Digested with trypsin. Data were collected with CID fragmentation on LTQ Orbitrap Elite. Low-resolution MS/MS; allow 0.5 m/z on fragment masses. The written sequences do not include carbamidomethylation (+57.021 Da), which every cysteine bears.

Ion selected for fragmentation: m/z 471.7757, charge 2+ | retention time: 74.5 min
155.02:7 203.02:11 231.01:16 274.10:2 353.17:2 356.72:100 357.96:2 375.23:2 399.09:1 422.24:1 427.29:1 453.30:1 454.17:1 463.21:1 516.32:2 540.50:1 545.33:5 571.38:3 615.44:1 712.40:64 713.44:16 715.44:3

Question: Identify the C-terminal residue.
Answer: The residue is arginine (R).

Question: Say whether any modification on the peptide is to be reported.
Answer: None.

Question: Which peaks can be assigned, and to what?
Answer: {"203.02": "a2", "231.01": "b2", "274.10": "y2", "356.72": "y6++", "427.29": "b4", "516.32": "y4", "712.40": "y6", "713.44": "y6 iso1"}

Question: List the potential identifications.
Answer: {"VMPVLEVR": 0.99}

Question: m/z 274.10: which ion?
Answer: m/z 274.10 is identified as y2, representing the last 2 residues (VR), charge 1+.

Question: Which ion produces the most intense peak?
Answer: The ion y6++ accounts for m/z 356.72: the last 6 residues (PVLEVR), charge 2+.

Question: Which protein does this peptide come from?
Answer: Small ribosomal subunit protein uS7 (rpsG, A0A7V9Z9X6), residues 69 to 76.

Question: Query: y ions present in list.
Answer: y2, y4 and y6.